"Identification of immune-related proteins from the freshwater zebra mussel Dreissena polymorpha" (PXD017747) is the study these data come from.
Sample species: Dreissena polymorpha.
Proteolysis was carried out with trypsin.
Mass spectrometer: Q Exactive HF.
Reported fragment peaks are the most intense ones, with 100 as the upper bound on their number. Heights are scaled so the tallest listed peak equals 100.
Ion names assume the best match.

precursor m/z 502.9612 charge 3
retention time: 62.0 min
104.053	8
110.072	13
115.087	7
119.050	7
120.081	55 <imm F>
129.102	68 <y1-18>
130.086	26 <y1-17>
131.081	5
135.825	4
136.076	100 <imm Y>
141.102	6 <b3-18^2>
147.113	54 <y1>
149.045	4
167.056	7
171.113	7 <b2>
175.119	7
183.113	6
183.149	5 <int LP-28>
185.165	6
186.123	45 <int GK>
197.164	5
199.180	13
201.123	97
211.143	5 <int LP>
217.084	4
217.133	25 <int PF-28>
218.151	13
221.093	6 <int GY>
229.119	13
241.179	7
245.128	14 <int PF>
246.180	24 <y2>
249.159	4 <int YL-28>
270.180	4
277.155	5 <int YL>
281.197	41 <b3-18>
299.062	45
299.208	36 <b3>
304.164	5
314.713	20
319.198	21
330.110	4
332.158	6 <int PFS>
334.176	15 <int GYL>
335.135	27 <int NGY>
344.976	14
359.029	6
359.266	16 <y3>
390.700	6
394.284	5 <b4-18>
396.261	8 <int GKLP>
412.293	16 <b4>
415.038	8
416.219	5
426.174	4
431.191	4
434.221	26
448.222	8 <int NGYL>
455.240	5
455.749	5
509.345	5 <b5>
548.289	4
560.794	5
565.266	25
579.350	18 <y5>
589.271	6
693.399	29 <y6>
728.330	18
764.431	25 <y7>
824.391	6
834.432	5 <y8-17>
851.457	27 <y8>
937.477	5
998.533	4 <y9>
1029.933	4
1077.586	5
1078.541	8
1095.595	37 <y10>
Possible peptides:
1. IGKLPFSANGYLVK (firm)
Chemical formula: C72H115N17O18 | Explained intensity: 61% | Backbone bonds with an ion: 11 of 13 | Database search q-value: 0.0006 | Protein match: MIB/HERC2 domain-containing protein (DPMN_061406, A0A9D4C7D6) | Protein positions: 381-394 | Protein's organism: Dreissena polymorpha | Observed mass: 1505.862 Da | Residues the ladder does not order: I1-G2, G10-Y11